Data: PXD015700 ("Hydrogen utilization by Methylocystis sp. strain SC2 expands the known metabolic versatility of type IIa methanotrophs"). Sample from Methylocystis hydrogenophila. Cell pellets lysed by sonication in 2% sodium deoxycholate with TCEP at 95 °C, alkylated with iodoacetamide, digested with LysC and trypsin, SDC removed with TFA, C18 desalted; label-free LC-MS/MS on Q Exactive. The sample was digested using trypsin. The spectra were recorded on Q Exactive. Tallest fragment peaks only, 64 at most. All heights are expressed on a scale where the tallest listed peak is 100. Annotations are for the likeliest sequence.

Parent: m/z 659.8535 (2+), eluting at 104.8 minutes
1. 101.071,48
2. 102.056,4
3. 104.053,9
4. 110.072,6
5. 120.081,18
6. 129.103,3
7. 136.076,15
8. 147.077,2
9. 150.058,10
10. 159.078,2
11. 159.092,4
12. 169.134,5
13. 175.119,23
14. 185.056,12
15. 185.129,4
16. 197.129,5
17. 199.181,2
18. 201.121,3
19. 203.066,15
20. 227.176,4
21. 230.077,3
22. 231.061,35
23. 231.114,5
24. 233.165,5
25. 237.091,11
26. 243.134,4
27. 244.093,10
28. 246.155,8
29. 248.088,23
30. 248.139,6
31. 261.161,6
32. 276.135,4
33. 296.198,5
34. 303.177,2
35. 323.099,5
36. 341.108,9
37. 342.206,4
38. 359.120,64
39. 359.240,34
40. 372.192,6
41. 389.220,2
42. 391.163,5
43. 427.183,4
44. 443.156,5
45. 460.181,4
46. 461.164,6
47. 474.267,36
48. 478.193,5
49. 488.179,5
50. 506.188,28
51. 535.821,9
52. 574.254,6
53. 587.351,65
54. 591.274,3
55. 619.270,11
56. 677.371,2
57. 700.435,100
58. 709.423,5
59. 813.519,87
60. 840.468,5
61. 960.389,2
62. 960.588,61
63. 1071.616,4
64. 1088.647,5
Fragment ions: [(175.119, "y1 +R"), (246.155, "y2 +A"), (359.240, "y3 +L"), (474.267, "y4 +D"), (587.351, "y5 +L"), (700.435, "y6 +L"), (813.519, "y7 +L"), (960.588, "y8 +F"), (1088.647, "y9 +Q"), (231.061, "b2 +DD"), (359.120, "b3 +Q"), (506.188, "b4 +F"), (619.270, "b5 +L"), (342.206, "y6-NH3++"), (1071.616, "y9-NH3"), (535.821, "y9-H2O++"), (341.108, "b3-H2O"), (488.179, "b4-H2O"), (203.066, "a2"), (478.193, "a4"), (591.274, "a5"), (185.129, "int LA"), (199.181, "int LL-CO"), (227.176, "int LL"), (233.165, "int FL-CO"), (244.093, "int DQ"), (248.139, "int QF-CO"), (261.161, "int FL"), (276.135, "int QF"), (389.220, "int QFL"), (391.163, "int DQF"), (101.071, "immonium Q"), (120.081, "immonium F")]
Potential peptides:
#1 DDQFLLLDLAR, probability 99%
Chemical formula: C59H95N15O19; Theoretical neutral mass: 1317.6929 Da; Precursor mass error: -0.3 ppm; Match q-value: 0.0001; Precursor neutral mass: 1317.692 Da